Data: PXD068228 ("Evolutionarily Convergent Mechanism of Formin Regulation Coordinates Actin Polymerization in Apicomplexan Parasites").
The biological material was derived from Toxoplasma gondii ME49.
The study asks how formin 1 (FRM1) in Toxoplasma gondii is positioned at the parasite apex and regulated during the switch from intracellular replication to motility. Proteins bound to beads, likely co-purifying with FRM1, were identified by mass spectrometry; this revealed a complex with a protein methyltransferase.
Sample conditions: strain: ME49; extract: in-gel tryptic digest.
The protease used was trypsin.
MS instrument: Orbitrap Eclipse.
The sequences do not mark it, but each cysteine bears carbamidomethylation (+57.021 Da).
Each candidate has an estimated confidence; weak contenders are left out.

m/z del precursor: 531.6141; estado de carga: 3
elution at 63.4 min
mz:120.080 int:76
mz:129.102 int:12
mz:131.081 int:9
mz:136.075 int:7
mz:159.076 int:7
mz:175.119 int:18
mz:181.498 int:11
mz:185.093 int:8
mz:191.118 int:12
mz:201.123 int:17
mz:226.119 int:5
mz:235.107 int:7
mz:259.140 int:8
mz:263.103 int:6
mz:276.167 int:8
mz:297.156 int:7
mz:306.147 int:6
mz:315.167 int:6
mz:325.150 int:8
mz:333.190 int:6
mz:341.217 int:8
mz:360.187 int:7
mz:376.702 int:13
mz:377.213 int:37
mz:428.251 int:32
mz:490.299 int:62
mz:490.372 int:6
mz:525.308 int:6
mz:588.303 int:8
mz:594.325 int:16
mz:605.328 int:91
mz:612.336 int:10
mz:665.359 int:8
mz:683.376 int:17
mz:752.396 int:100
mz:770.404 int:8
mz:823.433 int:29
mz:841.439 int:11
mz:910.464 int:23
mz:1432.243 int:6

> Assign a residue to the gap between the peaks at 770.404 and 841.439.
The separation is 71.035, consistent with alanine (A) at residue mass 71.037.

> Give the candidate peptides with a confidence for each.
  DKALPSASAFDLTTR 0.99

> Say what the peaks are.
{"120.080": "immonium F", "131.081": "internal SA-CO", "159.076": "internal SA", "175.119": "y1", "185.093": "internal PS", "226.119": "b2-H2O", "235.107": "internal FD-CO", "259.140": "y2-NH3", "263.103": "internal FD", "276.167": "y2", "297.156": "b3-H2O", "306.147": "internal SAF", "315.167": "b3", "333.190": "b7-H2O(2+)", "360.187": "y3-NH3", "376.702": "y6(2+)", "377.213": "y3", "428.251": "b4", "490.299": "y4", "525.308": "b5", "588.303": "y5-NH3", "594.325": "b6-H2O", "605.328": "y5", "612.336": "b6", "665.359": "b7-H2O", "683.376": "b7", "752.396": "y6", "770.404": "b8", "823.433": "y7", "841.439": "b9", "910.464": "y8"}

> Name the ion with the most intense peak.
m/z 752.396 is y6: the last 6 residues (FDLTTR), charge 1+.